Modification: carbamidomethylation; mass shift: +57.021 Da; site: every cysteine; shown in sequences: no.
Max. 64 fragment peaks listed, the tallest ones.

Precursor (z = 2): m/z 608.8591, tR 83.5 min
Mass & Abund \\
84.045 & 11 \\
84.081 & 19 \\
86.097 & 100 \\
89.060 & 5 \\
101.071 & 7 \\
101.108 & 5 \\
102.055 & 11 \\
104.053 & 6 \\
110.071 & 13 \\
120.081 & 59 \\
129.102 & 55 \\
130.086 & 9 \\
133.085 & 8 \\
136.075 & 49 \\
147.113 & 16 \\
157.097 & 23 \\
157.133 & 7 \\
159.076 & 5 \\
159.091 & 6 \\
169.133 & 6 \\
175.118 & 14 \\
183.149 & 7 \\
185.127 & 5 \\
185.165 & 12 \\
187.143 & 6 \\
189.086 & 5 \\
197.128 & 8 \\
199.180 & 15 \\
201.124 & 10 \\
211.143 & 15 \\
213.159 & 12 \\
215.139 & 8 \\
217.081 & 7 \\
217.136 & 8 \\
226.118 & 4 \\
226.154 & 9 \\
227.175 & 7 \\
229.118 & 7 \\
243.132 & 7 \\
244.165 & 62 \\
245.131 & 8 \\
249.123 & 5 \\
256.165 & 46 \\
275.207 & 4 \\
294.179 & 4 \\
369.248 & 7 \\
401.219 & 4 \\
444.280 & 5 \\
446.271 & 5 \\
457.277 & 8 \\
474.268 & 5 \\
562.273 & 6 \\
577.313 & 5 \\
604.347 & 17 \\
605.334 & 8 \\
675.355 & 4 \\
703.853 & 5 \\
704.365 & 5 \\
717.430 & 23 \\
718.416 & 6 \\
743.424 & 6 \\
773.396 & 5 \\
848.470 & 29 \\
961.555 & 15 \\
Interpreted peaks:
84.081 → imm. K-NH3
86.097 → imm. L/I
101.108 → imm. K
104.053 → imm. M
120.081 → imm. F
129.102 → a2
130.086 → y1-NH3
147.113 → y1
157.097 → b2
169.133 → internal VP-CO
185.165 → internal VL-CO
197.128 → internal VP
213.159 → internal VL
217.136 → internal LM-CO
226.154 → y2-H2O
244.165 → y2
245.131 → internal LM
256.165 → b3
369.248 → b4
457.277 → y5
604.347 → y6
717.430 → y7
848.470 → y8
961.555 → y9
First choice: GVVLMLFGGVPK
Reliability: almost certain, 99%
Next best: n/a
Modifications: none | Formula: C58H97N13O13S | Share of listed intensity explained: 64% | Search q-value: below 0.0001 | Protein match: DNA replication licensing factor MCM6 (A0A7M7GD68) | Location: 359-370 | Protein's organism: Nasonia vitripennis | Precursor neutral mass: 1215.704 Da | Residues whose order the peaks leave open: G1-V2, G8-V10

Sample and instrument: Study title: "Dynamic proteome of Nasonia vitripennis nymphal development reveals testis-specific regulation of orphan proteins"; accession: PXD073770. The sample was taken from Nasonia vitripennis. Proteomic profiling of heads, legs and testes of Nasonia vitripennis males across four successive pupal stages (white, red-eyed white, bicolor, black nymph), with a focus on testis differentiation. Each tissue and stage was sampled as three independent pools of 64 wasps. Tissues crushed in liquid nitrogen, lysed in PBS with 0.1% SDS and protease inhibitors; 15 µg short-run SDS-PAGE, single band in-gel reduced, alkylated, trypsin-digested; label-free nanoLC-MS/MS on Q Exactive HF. Proteolysis was carried out with trypsin. MS/MS acquired on Q Exactive HF.